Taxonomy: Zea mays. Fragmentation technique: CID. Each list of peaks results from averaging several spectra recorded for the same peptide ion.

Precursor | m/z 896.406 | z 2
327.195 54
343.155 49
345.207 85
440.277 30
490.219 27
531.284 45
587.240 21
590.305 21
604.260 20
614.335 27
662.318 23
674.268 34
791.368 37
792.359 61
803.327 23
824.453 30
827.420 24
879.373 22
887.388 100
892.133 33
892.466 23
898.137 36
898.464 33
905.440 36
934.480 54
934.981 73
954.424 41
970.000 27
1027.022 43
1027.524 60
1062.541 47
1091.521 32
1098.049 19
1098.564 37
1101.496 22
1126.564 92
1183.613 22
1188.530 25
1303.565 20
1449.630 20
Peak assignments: 327.195 (y3-H2O), 343.155 (b3), 345.207 (y3), 490.219 (b4), 531.284 (y4), 587.240 (b5-NH3), 604.260 (b5), 662.318 (y5), 674.268 (b6-NH3), 791.368 (y6), 887.388 (prec-H2O++), 954.424 (y7), 1101.496 (y8), 1188.530 (y9), 1449.630 (y11)
Shortlist:
1. QDVFNSFYEMWPTK (high)
PTMs: none
Formula: C84H114N18O24S
Backbone bonds with an ion: 9 of 13